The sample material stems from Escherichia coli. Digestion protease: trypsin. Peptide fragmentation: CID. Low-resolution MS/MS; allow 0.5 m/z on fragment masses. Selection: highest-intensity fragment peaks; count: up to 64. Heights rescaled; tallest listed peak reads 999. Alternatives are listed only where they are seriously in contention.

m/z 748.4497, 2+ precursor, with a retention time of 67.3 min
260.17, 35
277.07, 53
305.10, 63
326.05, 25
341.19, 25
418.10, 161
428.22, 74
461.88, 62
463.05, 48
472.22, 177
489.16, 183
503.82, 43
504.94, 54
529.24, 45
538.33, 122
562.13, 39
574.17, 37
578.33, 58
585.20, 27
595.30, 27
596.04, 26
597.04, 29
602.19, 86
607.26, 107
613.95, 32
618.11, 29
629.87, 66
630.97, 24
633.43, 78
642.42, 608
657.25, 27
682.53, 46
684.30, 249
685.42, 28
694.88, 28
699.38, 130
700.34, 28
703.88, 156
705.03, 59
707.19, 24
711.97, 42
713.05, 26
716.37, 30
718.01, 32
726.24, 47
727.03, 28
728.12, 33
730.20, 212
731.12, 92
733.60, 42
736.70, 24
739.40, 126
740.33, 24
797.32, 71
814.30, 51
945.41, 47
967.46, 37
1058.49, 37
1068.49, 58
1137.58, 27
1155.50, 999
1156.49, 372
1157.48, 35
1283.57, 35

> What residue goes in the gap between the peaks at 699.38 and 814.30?
A residue mass of 115.03, that of aspartate (D), matches the observed gap of 114.92.

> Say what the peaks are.
mz,ion
428.22,y4
529.24,y5
699.38,y7
814.30,y8
945.41,y9
1058.49,y10
1155.50,y11
578.33,y11++
1283.57,y12
341.19,b3
967.46,b9
1068.49,b10
642.42,y6 or y12++
739.40,precursor-H2O++
700.34,y7 13C
1156.49,y11 13C

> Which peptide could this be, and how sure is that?
  VIKPIMDGLTPIAK (0.99)

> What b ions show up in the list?
b3, b9 and b10.

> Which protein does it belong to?
PTS system galactitol-specific EIIC component (gatC, P69832), residues 263 to 276.